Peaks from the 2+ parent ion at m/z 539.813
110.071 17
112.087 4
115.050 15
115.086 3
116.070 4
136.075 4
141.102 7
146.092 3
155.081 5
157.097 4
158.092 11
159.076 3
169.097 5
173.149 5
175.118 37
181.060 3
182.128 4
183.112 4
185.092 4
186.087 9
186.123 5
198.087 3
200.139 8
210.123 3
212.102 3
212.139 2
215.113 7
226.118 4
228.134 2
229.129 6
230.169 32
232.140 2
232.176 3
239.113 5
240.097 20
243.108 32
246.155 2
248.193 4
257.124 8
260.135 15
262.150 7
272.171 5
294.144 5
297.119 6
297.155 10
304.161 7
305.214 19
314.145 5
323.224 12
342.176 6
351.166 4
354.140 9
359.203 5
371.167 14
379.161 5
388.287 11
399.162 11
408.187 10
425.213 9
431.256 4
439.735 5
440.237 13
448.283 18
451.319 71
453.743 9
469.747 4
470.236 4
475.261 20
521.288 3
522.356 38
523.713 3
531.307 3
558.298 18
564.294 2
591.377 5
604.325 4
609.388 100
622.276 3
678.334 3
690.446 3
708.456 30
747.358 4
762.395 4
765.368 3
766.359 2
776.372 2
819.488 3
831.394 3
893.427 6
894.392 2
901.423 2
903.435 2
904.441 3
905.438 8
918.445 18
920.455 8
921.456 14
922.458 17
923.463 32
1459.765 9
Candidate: GGQQVSAK(+304.21)
Probability correct: 99%
Also possible: nothing close
Formula: C39[13C]7H80N12[15N]2O15
Calculated monoisotopic mass: 1077.6103 Da
Intensity explained: 36%
Backbone bonds with an ion: 6 of 7
Measured neutral mass: 1077.611 Da
Residues the ladder does not order: none
Peak labels: 609.39 y3, 451.32 y1, 522.36 y2, 243.11 b3, 708.46 y4, 305.21 intact tag, 115.05 b2, 371.17 b4, 354.14 b4-NH3, 215.11 a3, 314.15 internal-GQQ, 591.38 y3-H2O, 470.24 b5, 819.49 y5-NH3, 690.45 y4-H2O

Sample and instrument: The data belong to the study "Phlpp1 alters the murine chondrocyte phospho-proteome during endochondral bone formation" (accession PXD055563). Sample from Mus musculus. Sample details: material: chondrocytes; extract: total protein (unenriched); fraction: 03. Proteolytic enzyme: trypsin. Tandem mass spectra were obtained on Orbitrap Fusion Lumos.